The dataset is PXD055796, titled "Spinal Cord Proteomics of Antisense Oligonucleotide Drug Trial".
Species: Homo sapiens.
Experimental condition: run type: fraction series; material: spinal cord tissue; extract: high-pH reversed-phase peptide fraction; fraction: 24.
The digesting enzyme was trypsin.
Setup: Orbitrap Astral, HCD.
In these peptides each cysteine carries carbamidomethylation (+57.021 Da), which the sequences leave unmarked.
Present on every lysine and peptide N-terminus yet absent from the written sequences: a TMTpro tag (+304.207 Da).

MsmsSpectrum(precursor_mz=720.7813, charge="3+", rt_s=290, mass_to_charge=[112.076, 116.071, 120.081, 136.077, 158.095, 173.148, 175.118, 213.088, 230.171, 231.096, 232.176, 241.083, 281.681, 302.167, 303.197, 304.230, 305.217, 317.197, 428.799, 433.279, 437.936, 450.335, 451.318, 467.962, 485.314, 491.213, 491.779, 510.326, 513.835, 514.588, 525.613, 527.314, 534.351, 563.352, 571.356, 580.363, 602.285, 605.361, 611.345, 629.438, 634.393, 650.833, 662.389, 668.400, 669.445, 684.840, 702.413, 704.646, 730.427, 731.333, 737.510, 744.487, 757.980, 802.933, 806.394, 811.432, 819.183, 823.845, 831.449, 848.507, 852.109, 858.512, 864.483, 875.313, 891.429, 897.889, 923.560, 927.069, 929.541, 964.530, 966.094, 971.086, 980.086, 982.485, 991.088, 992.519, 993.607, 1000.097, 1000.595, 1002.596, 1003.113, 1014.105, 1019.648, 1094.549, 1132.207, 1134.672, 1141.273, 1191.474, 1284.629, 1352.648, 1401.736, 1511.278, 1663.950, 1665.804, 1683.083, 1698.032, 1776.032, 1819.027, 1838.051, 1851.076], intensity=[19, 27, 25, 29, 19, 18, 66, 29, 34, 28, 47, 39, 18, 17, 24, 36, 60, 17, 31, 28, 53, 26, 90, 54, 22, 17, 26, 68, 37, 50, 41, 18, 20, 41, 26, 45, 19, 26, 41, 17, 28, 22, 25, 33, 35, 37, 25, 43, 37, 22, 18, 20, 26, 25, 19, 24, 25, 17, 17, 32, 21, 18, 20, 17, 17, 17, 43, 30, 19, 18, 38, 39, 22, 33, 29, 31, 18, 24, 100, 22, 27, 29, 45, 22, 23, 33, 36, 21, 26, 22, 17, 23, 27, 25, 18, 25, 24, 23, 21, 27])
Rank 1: KFAADAVKLER (90%)
Formula: C80[13C]21H169N19[15N]6O25
Calculated mass: 2159.3248 Da
Precursor error: -1.3 ppm
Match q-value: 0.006
Taxon: Homo sapiens
Explained peaks: 510.33 -> y6^2 | 175.12 -> y1 | 1019.65 -> y6 | 513.84 -> b4^2 | 1134.67 -> y7 | 120.08 -> F immonium | 993.61 -> b10^2 | 737.51 -> b1